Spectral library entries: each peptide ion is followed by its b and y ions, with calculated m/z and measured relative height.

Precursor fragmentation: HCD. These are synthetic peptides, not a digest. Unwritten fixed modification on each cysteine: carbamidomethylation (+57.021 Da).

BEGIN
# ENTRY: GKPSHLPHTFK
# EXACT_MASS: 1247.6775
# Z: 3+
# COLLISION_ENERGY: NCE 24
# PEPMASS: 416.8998
|mz|rel. int.|Annotation|
|---|---|---|
|147.113|3|y_1|
|186.124|22|b_2|
|254.137|1|b_5^2|
|294.181|2|y_2|
|310.679|4|b_6^2|
|315.174|6|y_5^2|
|371.716|1|y_6^2|
|395.229|2|y_3|
|440.245|11|y_7^2|
|483.761|7|y_8^2|
|507.267|7|b_5|
|532.288|100|y_4|
|620.352|1|b_6|
|629.341|18|y_5|
|742.425|5|y_6|
END

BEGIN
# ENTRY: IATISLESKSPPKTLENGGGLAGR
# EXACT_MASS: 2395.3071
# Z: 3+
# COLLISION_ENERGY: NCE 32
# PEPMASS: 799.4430
|mz|rel. int.|Annotation|
|---|---|---|
|175.119|25|y_1|
|185.128|59|b_2|
|232.140|3|y_2|
|286.176|54|b_3|
|303.178|10|y_3|
|473.283|6|y_5|
|486.292|3|b_5|
|530.305|11|y_6|
|587.326|26|y_7|
|635.349|12|y_13^2|
|683.875|100|y_14^2|
|701.369|47|y_8|
|727.392|35|y_15^2|
|728.419|9|b_7|
|791.439|11|y_16^2|
|830.411|40|y_9|
|834.955|37|y_17^2|
|899.476|32|y_18^2|
|943.496|25|y_10|
|956.018|23|y_19^2|
|991.034|12|b_20^2|
|999.534|73|y_20^2|
|1044.543|33|y_11|
|1056.076|20|y_21^2|
|1106.600|34|y_22^2|
|1142.119|8|y_23^2|
|1172.638|7|y_12|
|1269.691|20|y_13|
|1366.744|47|y_14|
|1453.776|14|y_15|
END

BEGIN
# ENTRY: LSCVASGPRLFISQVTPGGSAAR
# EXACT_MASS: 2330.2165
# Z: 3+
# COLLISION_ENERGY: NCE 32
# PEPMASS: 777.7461
|mz|rel. int.|Annotation|
|---|---|---|
|175.119|11|y_1|
|201.123|11|b_2|
|308.164|25|y_7^2|
|358.688|7|y_8^2|
|361.154|10|b_3|
|518.268|13|y_6|
|521.279|4|b_10^2|
|594.813|5|b_11^2|
|615.321|100|y_7|
|716.369|54|y_8|
|815.437|25|y_9|
|828.963|7|y_16^2|
|857.473|20|y_17^2|
|900.989|37|y_18^2|
|928.467|7|b_9|
|936.508|58|y_19^2|
|943.496|9|y_10|
|986.042|25|y_20^2|
|1030.528|14|y_11|
|1041.551|5|b_10|
|1043.541|10|b_21^2|
|1066.057|13|y_21^2|
|1109.573|10|y_22^2|
|1188.619|10|b_11|
|1301.703|8|b_12|
|1388.735|5|b_13|
|1516.794|7|b_14|
|1716.910|4|b_16|
END

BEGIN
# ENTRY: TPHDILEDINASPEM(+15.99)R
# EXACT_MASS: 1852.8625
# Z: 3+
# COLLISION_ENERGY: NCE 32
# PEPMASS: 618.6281
|mz|rel. int.|Annotation|
|---|---|---|
|175.119|8|y_1|
|199.108|4|b_2|
|274.628|34|y_4^2|
|282.642|1|b_5^2|
|318.145|11|y_5^2|
|322.154|12|y_2|
|336.167|5|b_3|
|339.184|2|b_6^2|
|353.663|1|y_6^2|
|403.706|3|b_7^2|
|410.685|2|y_7^2|
|451.194|15|b_4|
|451.197|15|y_3|
|461.219|23|b_8^2|
|467.227|4|y_8^2|
|517.761|5|b_9^2|
|548.250|100|y_4|
|564.278|20|b_5|
|574.783|6|b_10^2|
|610.301|6|b_11^2|
|635.282|61|y_5|
|677.362|18|b_6|
|706.319|36|y_6|
|806.404|12|b_7|
|820.362|47|y_7|
|921.431|72|b_8|
|933.446|4|y_8|
|1034.515|17|b_9|
|1148.558|4|b_10|
|1219.595|2|b_11|
END